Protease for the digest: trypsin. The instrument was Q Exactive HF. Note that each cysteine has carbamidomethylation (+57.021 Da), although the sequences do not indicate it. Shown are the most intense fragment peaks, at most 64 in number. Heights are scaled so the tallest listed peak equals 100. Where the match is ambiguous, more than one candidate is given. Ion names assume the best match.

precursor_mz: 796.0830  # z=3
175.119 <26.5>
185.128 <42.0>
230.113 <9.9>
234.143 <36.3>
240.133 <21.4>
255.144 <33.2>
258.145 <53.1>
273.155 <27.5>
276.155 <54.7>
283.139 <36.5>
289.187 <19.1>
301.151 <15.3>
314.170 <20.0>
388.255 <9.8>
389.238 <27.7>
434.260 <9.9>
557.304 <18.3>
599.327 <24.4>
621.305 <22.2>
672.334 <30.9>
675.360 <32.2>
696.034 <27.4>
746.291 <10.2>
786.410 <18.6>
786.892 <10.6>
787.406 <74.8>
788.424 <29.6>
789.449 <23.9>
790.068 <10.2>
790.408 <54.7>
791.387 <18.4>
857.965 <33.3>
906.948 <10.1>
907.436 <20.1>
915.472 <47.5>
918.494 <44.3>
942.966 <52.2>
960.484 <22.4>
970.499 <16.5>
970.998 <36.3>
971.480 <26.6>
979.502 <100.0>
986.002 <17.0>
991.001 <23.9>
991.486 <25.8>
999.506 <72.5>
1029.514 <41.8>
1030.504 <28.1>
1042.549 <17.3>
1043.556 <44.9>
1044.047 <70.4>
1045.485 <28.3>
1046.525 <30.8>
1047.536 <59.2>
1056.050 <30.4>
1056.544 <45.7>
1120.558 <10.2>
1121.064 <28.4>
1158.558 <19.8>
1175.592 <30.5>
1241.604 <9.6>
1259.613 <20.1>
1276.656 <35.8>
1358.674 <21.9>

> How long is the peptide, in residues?
21 residues.

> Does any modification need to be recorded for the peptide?
No modifications to list.

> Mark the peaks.
y2 +EK 276.155
y3 +I 389.238
y10^2+ 599.327
y14^2+ 857.965
y15^2+ +D 915.472
y16^2+ +Q 979.502
y17^2+ +K 1043.556
b4 301.151
b6 +KQ 557.304
b7 +D 672.334
b16^2+ 907.436
b17^2+ +A 942.966
b18^2+ +L 999.506
b19^2+ +I 1056.050
b20^2+ +E 1120.558
y2-H2O 258.145
y15-NH3^2+ 906.948
y16-H2O^2+ 970.499
y16-NH3^2+ 970.998
b4-H2O 283.139
b10-H2O 1042.549
b18-NH3^2+ 991.001
b19-NH3^2+ 1047.536
a4 273.155
p-H2O^3+ 790.068
p-NH3^3+ 790.408
internal-AL 185.128
b19^2+ iso1 1056.544

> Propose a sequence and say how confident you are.
GGSVKQDFQLEQRPENALIEK 99%

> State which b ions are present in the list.
b4, b6, b7, b16, b17, b18, b19 and b20.